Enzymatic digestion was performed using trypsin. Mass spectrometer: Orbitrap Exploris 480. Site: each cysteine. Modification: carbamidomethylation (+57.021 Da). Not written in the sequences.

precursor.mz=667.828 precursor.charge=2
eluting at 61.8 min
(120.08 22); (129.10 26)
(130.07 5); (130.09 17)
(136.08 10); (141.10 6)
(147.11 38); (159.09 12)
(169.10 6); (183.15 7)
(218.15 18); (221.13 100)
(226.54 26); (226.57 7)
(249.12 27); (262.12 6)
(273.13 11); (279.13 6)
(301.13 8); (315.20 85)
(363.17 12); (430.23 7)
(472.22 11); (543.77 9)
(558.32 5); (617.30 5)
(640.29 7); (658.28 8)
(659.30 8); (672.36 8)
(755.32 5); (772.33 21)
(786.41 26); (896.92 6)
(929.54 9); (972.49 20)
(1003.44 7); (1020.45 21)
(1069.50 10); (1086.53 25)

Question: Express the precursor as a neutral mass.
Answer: Mass (neutral) 1333.641 Da, computed as (m/z − 1.00728) × 2.

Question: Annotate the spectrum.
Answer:
y1 +K	147.11
y2 +A	218.15
y3 +P	315.20
y4 +D	430.23
y5 +K	558.32
y6 +N	672.36
y7 +N	786.41
y8 +W	972.49
y9 +N	1086.53
y9 2+	543.77
y10 2+ +F	617.30
b2 +TF	249.12
b3 +N	363.17
b8	1020.45
y1-H2O	129.10
y1-NH3	130.09
y9-NH3	1069.50
b8-NH3	1003.44
a2	221.13
int PA-CO	141.10
int PA	169.10
int FN	262.12
int NW-CO	273.13
int NW	301.13
int NNKD	472.22
immonium F	120.08
immonium W	159.09

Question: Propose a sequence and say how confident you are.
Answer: TFNWNNKDPAK
Assignment confidence: almost certain